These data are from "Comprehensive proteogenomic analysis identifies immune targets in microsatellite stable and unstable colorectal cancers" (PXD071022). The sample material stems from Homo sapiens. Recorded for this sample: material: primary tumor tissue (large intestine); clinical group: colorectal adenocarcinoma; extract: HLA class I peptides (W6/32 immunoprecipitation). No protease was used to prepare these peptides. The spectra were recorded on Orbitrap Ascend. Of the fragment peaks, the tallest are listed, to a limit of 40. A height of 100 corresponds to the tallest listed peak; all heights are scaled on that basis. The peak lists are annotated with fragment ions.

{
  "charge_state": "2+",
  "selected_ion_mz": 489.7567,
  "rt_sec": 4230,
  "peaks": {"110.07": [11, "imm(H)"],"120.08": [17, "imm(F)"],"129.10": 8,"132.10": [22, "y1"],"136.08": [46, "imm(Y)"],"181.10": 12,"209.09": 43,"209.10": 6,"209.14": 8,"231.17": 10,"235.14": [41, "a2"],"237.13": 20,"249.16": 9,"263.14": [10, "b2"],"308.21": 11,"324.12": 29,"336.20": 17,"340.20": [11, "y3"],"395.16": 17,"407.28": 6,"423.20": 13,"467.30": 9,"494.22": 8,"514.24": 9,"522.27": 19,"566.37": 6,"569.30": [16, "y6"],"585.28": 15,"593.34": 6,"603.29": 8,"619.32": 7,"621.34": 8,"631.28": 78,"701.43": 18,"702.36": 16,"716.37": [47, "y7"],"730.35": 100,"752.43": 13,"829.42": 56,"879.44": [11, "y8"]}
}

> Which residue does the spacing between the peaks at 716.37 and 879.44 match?
The two peaks differ by 163.07; this matches tyrosine (Y), residue mass 163.06.

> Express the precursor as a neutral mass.
977.499 Da; that is (m/z − 1.00728) times 2.

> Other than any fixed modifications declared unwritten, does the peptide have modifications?
None to report.

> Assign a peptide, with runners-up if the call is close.
VYFSAAHAL
Confidence: 0.99

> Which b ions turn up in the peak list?
b2.

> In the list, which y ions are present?
y1, y3, y6, y7 and y8.

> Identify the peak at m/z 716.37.
The peak at m/z 716.37 is the ion y7, which here means the last 7 residues (FSAAHAL), charge 1+.

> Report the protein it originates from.
Origin recognition complex subunit 3 (ORC3, Q9UBD5), residues 579 to 587.